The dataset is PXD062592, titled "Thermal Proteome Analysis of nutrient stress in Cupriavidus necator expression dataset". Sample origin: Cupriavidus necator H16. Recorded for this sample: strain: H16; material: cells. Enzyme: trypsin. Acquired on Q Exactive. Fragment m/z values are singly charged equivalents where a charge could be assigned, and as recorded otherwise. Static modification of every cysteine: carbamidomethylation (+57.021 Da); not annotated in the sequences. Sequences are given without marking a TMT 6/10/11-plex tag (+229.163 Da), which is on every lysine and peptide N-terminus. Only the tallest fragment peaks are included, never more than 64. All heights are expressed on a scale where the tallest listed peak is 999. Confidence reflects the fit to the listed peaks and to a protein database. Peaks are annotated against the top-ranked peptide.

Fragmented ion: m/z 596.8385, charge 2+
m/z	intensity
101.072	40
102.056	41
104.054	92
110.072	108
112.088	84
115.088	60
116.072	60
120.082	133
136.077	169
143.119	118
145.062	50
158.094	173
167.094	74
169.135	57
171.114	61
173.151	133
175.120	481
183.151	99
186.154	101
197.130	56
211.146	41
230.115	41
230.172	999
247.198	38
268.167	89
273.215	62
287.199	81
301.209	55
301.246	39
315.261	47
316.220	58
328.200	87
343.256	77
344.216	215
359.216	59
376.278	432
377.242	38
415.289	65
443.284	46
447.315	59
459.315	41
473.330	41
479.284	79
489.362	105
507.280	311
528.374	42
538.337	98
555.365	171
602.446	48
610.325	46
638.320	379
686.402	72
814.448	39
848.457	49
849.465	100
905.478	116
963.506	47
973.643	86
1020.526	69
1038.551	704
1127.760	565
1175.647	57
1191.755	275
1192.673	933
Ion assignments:
175.12  y(1) +R
555.37  y(5)
686.40  y(6) +M
849.47  y(7) +Y
344.22  b(1) +N
507.28  b(2) +Y
638.32  b(3) +M
848.46  b(5) +PI
905.48  b(6) +G
158.09  y(1)-NH3
328.20  y(3)-NH3
538.34  y(5)-NH3
316.22  a(1)
479.28  a(2)
610.33  a(3)
1192.67  precursor
268.17  int(PIG)
104.05  immonium M
112.09  immonium R-NH3
136.08  immonium Y
230.17  intact tag
Assignment: NYMPIGLR
How sure: 99%
Alternatives: none
Modified residues: only the fixed ones
Molecular formula: C51[13C]4H90N13[15N]O13S
Monoisotopic mass: 1191.6637 Da
Precursor error: -1.1 ppm
Matched intensity: 52%
Cleavages seen: 6 of 7
Precursor neutral mass: 1191.662 Da
Termini: one end was not made by the enzyme